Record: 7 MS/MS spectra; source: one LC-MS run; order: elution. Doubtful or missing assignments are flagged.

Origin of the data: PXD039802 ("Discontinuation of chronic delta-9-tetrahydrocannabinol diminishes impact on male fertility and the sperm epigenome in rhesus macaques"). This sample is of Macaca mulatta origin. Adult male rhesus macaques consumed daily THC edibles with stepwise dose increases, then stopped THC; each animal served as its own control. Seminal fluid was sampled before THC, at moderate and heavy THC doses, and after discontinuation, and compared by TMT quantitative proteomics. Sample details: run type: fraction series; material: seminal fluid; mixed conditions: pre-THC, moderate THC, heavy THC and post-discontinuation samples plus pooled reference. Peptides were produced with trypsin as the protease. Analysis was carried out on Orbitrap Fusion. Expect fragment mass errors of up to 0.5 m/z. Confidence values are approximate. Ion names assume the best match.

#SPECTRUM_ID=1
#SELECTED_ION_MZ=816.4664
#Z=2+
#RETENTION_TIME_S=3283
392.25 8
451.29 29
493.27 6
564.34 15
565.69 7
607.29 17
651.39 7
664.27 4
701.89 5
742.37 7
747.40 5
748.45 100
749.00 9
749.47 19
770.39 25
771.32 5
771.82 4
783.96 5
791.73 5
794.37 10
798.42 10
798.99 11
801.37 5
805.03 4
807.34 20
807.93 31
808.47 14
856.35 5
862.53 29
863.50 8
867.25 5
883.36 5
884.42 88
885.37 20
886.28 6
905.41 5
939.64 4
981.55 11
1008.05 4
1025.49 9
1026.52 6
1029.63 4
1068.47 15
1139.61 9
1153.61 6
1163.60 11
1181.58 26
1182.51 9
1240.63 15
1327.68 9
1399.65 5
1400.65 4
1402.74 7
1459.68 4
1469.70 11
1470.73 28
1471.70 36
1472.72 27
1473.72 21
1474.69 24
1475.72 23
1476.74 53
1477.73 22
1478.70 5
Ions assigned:
451.29 y1+ +K(tmtpro)
564.34 y2+ +L
651.39 y3+ +S
748.45 y4+ +P
862.53 y5+ +N
1025.49 y6+ +Y
1139.61 y7+ +N
1240.63 y8+ +T
392.25 b1+ +(tmtpro)-S
493.27 b2+ +T
607.29 b3+ +N
770.39 b4+ +Y
884.42 b5+ +N
981.55 b6+ +P
1068.47 b7+ +S
1181.58 b8+ +L
1163.60 b8-H2O+
742.37 a4+
856.35 a5+
1153.61 a8+
807.34 parent-H2O++
771.32 b4+ isotope
863.50 y5+ isotope
885.37 b5+ isotope
1026.52 y6+ isotope
1182.51 b8+ isotope
Candidate: (tmtpro)-STNYNPSLK(tmtpro) (confident)
Monoisotopic mass: 1630.9176 Da; Bonds covered: 8 of 8; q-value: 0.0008

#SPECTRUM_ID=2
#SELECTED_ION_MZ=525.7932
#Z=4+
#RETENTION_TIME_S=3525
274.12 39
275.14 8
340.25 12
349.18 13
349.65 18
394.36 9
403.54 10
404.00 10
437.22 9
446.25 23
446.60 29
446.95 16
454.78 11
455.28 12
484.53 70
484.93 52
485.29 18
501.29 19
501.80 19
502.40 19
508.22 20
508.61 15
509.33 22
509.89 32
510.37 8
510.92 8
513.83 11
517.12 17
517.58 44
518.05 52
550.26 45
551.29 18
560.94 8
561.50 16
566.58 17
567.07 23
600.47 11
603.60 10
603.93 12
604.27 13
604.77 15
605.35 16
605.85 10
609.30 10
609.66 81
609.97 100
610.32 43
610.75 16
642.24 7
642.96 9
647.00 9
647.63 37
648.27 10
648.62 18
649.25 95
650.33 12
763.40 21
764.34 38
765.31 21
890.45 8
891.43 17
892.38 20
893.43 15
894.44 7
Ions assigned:
274.12 y2+ +VR
550.26 y4+ +FE
649.25 y5+ +V
764.34 y6+ +N(deam)
892.38 y7+ +Q
446.95 y7++
454.78 b3++ +(tmtpro)-NK(tmtpro)G
604.77 b5++ +HY
484.53 b7+++ +QN(deam)
517.58 b8+++ +V
609.97 b10+++ +FE
551.29 y4+ isotope
650.33 y5+ isotope
765.31 y6+ isotope
893.43 y7+ isotope
Candidate: (tmtpro)-NK(tmtpro)GHYQN(deam)VFEVR (possible); or (tmtpro)-N(deam)K(tmtpro)GHYQNVFEVR (unlikely); or (tmtpro)-NK(tmtpro)GHYQ(deam)NVFEVR (unlikely)
The fragments leave the site open.

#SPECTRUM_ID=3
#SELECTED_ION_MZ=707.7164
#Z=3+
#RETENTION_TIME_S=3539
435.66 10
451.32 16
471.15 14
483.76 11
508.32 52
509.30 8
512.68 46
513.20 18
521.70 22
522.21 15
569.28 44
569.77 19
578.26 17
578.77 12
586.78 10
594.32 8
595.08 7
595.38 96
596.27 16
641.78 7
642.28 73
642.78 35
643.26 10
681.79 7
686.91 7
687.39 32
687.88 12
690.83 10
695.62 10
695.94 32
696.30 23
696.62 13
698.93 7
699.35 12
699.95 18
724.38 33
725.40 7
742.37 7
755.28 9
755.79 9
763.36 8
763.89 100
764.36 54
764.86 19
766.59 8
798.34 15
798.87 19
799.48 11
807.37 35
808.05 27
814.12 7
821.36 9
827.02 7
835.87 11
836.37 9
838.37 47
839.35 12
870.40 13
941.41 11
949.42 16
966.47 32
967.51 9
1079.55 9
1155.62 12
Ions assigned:
451.32 y1+ +K(tmtpro)
508.32 y2+ +G
595.38 y3+ +S
724.38 y4+ +E
838.37 y5+ +N
966.47 y6+ +Q
483.76 y6++
1079.55 y7+ +L
742.37 b3+ +(tmtpro)-HNW
870.40 b4+ +Q
435.66 b4++
941.41 b5+ +A
471.15 b5++
521.70 b6++ +T
1155.62 b7+ +L
578.77 b7++
642.28 b8++ +Q
699.35 b9++ +N
763.89 b10++ +E
807.37 b11++ +S
835.87 b12++ +G
821.36 y5-NH3+
949.42 y6-NH3+
569.28 b7-H2O++
798.34 b11-H2O++
827.02 b12-H2O++
509.30 y2+ isotope
596.27 y3+ isotope
839.35 y5+ isotope
967.51 y6+ isotope
Candidate: (tmtpro)-HNWQATLQNESGK(tmtpro) (confident)
Monoisotopic mass: 2120.1260 Da; Bonds covered: 10 of 12; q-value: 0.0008

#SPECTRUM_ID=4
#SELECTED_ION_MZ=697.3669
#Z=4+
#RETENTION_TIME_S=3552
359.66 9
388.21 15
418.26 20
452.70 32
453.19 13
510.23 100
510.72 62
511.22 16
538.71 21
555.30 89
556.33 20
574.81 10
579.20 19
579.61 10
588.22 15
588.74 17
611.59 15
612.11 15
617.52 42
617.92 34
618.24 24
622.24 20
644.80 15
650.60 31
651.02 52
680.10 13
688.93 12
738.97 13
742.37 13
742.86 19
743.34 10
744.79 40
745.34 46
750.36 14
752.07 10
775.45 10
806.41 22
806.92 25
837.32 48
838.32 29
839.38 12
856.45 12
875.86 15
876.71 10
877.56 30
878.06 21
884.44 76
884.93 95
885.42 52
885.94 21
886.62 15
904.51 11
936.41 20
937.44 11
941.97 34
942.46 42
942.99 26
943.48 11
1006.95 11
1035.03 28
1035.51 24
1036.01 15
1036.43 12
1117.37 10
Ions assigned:
622.24 y5+
750.36 y6+ +Q
837.32 y7+ +S
936.41 y8+ +V
742.37 y10++ +K(tmtpro)D
806.41 y11++ +Q
884.93 y13++ +GV
942.46 y14++ +N(deam)
1035.03 y16++ +GE
744.79 y17+++ +Y
418.26 b1+ +(tmtpro)-L
555.30 b2+ +H
775.45 b4+ +YG
388.21 b4++
904.51 b5+ +E
452.70 b5++
510.23 b6++ +N(deam)
617.92 b11+++
651.02 b12+++ +V
556.33 b2+ isotope
838.32 y7+ isotope
937.44 y8+ isotope
Candidate: (tmtpro)-LHYGEN(deam)GVQK(tmtpro)DVSQSSIC(cam)R (confident)
Monoisotopic mass: 2785.4314 Da; Bonds covered: 12 of 18

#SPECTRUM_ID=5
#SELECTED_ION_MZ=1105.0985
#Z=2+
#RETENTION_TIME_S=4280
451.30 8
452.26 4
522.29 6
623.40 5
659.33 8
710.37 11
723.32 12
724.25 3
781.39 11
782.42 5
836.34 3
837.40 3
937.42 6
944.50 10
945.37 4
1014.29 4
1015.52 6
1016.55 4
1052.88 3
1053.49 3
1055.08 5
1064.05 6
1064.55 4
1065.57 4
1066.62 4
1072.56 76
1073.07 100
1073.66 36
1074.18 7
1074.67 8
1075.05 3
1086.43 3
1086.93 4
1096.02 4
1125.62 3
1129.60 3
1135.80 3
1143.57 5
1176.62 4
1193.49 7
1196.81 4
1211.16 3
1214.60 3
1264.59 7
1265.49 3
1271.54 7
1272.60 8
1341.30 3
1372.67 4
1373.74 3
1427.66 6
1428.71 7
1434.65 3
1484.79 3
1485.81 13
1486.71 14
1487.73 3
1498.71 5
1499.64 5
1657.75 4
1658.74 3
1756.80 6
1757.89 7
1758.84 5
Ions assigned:
451.30 y1+ +K(tmtpro)
522.29 y2+ +A
623.40 y3+ +T
710.37 y4+ +S
781.39 y5+ +A
944.50 y6+ +Y
1015.52 y7+ +A
1143.57 y8+ +Q
1214.60 y9+ +A
1271.54 y10+ +G
1372.67 y11+ +T
1485.81 y12+ +L
1657.75 y14+ +GD
1756.80 y15+ +V
723.32 b4+
836.34 b5+ +L
937.42 b6+ +T
1065.57 b8+ +GA
1193.49 b9+ +Q
1264.59 b10+ +A
1427.66 b11+ +Y
1498.71 b12+ +A
1757.89 b15+ +STA
1125.62 y8-H2O+
1176.62 b9-NH3+
724.25 b4+ isotope
782.42 y5+ isotope
945.37 y6+ isotope
1016.55 y7+ isotope
1265.49 b10+ isotope
1373.74 y11+ isotope
1486.71 y12+ isotope
1499.64 b12+ isotope
1758.84 b15+ isotope
Candidate: (tmtpro)-M(ox)VGDLTGAQAYASTAK(tmtpro) isolated at M+1 (confident)
Monoisotopic mass: 2207.1753 Da; Bonds covered: 14 of 15; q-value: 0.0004

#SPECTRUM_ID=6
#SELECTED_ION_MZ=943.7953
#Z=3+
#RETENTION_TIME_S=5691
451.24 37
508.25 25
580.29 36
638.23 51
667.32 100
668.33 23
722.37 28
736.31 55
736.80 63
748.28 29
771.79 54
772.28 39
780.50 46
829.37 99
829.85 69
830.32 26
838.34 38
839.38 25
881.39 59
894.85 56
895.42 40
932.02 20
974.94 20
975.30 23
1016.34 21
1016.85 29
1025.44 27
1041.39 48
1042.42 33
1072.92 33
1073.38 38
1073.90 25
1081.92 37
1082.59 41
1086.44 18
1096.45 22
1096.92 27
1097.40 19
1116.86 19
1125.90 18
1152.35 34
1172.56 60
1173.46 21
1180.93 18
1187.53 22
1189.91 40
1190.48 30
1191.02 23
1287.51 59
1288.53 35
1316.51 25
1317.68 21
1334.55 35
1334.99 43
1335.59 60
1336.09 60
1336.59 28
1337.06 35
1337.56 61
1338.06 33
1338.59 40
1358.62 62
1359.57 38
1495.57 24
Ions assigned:
451.24 y1+ +K(tmtpro)
580.29 y2+ +E
667.32 y3+ +S
780.50 y4+ +L
881.39 y5+ +T
1041.39 y6+ +C(cam)
1172.56 y7+ +M
1287.51 y8+ +D
1358.62 y9+ +A
1495.57 y10+ +H
748.28 y10++
1096.92 y16++
638.23 b3+ +(tmtpro)-AFN(deam)
838.34 b5+ +AE
1086.44 b7+ +TF
1187.53 b8+ +T
1334.55 b9+ +F
736.80 b10++ +H
771.79 b11++ +A
829.37 b12++ +D
894.85 b13++ +M
975.30 b14++ +C(cam)
1025.44 b15++ +T
1081.92 b16++ +L
1125.90 b17++ +S
1189.91 b18++ +E
1016.34 b15-H2O++
1180.93 b18-H2O++
668.33 y3+ isotope
839.38 b5+ isotope
1042.42 y6+ isotope
1173.46 y7+ isotope
1288.53 y8+ isotope
1359.57 y9+ isotope
Candidate: (tmtpro)-AFN(deam)AETFTFHADMC(cam)TLSEK(tmtpro) (probable)
Monoisotopic mass: 2828.3646 Da; Bonds covered: 14 of 18; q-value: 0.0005

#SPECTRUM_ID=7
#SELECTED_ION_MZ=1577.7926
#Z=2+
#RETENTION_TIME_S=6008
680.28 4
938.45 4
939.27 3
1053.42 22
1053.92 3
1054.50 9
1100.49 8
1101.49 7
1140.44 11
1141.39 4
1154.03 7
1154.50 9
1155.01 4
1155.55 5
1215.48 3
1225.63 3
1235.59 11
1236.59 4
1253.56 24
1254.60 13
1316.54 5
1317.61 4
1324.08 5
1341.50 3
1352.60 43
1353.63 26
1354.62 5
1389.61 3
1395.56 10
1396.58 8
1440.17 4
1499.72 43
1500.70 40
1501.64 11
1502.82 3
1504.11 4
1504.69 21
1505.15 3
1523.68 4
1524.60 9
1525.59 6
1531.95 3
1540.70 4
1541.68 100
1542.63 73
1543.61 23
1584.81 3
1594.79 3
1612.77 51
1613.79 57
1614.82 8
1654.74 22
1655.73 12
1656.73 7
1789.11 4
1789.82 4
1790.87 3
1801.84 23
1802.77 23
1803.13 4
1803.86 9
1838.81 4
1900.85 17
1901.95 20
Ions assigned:
1100.49 y6+
1215.48 y7+ +D
1316.54 y8+ +T
1541.68 y10+ +PQ
1654.74 y11+ +L
1801.84 y12+ +F
1900.85 y13+ +V
938.45 b6+
1053.42 b7+ +D
1140.44 b8+ +S
1253.56 b9+ +I
1352.60 b10+ +V
1499.72 b11+ +F
1612.77 b12+ +L
1504.69 b21++
1523.68 y10-H2O+
1524.60 y10-NH3+
1235.59 b9-H2O+
1594.79 b12-H2O+
680.28 a4+
1225.63 a9+
1584.81 a12+
1101.49 y6+ isotope
1141.39 b8+ isotope
1254.60 b9+ isotope
1317.61 y8+ isotope
1353.63 b10+ isotope
1500.70 b11+ isotope
1525.59 y10-NH3+ isotope
1542.63 y10+ isotope
1613.79 b12+ isotope
1655.73 y11+ isotope
1802.77 y12+ isotope
1901.95 y13+ isotope
Candidate: (tmtpro)-AQGFTEDSIVFLPQTDK(tmtpro)C(cam)MTEQ isolated at M+1 (likely); or (tmtpro)-AQGFTEDSIVFLPQ(deam)TDK(tmtpro)C(cam)MTEQ (unlikely)
A deamidated peptide is hard to tell from a heavier isotope of the unmodified one.